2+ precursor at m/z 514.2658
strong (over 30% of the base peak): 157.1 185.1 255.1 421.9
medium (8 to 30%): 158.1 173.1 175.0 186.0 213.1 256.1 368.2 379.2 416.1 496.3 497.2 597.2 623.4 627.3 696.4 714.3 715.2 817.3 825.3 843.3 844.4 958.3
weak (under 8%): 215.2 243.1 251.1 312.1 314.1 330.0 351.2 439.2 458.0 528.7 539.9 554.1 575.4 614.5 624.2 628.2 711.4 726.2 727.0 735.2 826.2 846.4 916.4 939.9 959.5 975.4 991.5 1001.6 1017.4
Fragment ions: 255.1: y(2) +HV, 368.2: y(3) +L, 439.2: y(4) +A, 496.3: y(5) +G, 627.3: y(6) +M, 714.3: y(7) +S, 843.3: y(8) +E, 421.9: y(8)++, 185.1: b(2) +AL, 314.1: b(3) +E, 351.2: y(3)-NH3, 696.4: y(7)-H2O, 825.3: y(8)-H2O, 157.1: a(2), 497.2: y(5) iso1, 715.2: y(7) iso1, 844.4: y(8) iso1
Proposed peptide: ALESMGALHV (very strong, 99%)
Modifications: none
Error: +0.2 ppm
Neutral mass: 1026.517 Da

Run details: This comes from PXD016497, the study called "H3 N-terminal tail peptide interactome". The biological source of the sample is Xenopus laevis. The sample: material: egg extract; extract: biotinylated H3.3 N-terminal tail peptide pull-down, streptavidin beads. Proteins were digested with trypsin. How were the spectra acquired? On Orbitrap Fusion, using HCD. Low-resolution MS/MS; allow 0.5 m/z on fragment masses.